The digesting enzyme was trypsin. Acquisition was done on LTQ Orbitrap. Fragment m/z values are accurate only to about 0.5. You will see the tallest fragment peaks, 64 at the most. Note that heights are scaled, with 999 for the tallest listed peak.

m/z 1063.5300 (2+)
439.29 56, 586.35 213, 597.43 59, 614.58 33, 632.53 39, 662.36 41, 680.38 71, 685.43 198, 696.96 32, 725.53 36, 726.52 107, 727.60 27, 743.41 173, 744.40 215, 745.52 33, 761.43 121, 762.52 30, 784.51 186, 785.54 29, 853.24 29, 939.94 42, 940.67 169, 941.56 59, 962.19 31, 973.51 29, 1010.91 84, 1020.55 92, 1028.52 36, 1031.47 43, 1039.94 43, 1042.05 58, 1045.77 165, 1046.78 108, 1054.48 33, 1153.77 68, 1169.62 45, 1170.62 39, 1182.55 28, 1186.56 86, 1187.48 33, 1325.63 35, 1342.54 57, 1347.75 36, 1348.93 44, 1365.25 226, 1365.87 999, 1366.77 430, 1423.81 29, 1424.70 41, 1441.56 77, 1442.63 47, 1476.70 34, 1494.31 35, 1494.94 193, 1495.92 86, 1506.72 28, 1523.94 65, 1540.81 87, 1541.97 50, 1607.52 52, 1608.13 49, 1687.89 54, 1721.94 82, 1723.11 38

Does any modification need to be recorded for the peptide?
Modified: yes (oxidation on M2 and a heavy SILAC label on K20).

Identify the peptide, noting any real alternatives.
#1 GM[Oxidation]SLNLEPDNVGVVVFGNDK[Label:13C(6)] (0.99)

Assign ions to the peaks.
y13 = 1365.87; y13 iso1 = 1366.77; b7-17 = 744.40; y5 = 586.35; y6 = 685.43; y14 = 1494.94; y7 = 784.51; b7-18 = 743.41; y9 = 940.67; b7 = 761.43; b15 = 1540.81; b11 = 1186.56; y14 iso1 = 1495.92; y16 = 1721.94; y11 = 1153.77; b15-17 = 1523.94; y9 iso1 = 941.56; y4 = 439.29; b16 = 1687.89; b15 iso1 = 1541.97; b11-17 = 1169.62; b14-17 = 1424.70; b11-17 iso1 = 1170.62; y16 iso1 = 1723.11; y13-18 = 1347.75; b13-17 = 1325.63; b7-17 iso1 = 745.52; b11 iso1 = 1187.48; b7 iso1 = 762.52; y7 iso1 = 785.54; b14-18 = 1423.81; b9 = 973.51

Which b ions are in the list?
b7, b9, b11, b15 and b16.